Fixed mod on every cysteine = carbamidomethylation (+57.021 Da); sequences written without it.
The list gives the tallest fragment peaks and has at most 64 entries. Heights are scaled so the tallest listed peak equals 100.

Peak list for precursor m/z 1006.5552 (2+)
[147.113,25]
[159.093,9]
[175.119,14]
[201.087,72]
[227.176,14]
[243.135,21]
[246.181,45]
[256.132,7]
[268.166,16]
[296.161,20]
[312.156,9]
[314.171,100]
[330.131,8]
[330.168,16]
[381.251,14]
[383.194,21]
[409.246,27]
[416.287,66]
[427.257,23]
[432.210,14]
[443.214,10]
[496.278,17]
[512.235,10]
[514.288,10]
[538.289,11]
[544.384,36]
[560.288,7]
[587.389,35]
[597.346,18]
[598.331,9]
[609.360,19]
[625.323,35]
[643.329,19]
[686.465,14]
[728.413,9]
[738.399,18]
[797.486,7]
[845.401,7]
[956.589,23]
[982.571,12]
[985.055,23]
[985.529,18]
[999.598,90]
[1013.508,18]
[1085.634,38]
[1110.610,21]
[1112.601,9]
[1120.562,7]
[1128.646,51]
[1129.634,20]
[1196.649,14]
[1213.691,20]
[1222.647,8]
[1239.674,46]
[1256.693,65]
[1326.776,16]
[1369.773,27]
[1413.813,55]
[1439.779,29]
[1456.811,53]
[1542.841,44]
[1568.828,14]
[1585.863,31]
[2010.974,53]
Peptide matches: {"EALLESLQEGQQVK[Carbamyl]GIVK": 0.90}
Modified residues: carbamylation on K14
Precursor mass error: +0.4 ppm
Matched intensity: 65%
Bonds covered: 13 of 17
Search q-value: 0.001
Protein: Small ribosomal subunit protein bS1 (rpsA, Q9HZ71)
Residues: 183-200
Observed mass: 2011.096 Da
Peak annotations: 147.113 -> y1 | 201.087 -> b2 | 227.176 -> int. LL | 243.135 -> int. LE | 246.181 -> y2 | 296.161 -> b3-H2O | 312.156 -> int. LES-H2O | 314.171 -> b3 | 330.168 -> int. LES | 409.246 -> b4-H2O | 416.287 -> y4 | 427.257 -> b4 | 538.289 -> b5-H2O | 587.389 -> y5 | 625.323 -> b6-H2O | 643.329 -> b6 | 686.465 -> y6 | 738.399 -> b7-H2O | 797.486 -> y7-NH3 | 982.571 -> y9-NH3 | 985.529 -> a9 | 999.598 -> y9 | 1013.508 -> b9 | 1110.610 -> y10-H2O | 1128.646 -> y10 | 1129.634 -> y10 iso1 | 1239.674 -> y11-NH3 | 1256.693 -> y11 | 1369.773 -> y12 | 1439.779 -> y13-NH3 | 1456.811 -> y13 | 1568.828 -> y14-NH3 | 1585.863 -> y14

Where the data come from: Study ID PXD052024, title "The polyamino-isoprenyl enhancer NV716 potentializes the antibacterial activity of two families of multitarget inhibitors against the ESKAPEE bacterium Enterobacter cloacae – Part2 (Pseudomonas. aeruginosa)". The sample is from Pseudomonas aeruginosa BWHPSA046. Experimental condition: strain: PAO1; material: total cell lysate; extract: streptavidin enrichment of desthiobiotin-clicked proteins. Protease: trypsin. Note that the instrument was Q Exactive Plus. Processing: isotope clusters collapsed and converted to charge 1; other peaks left as measured.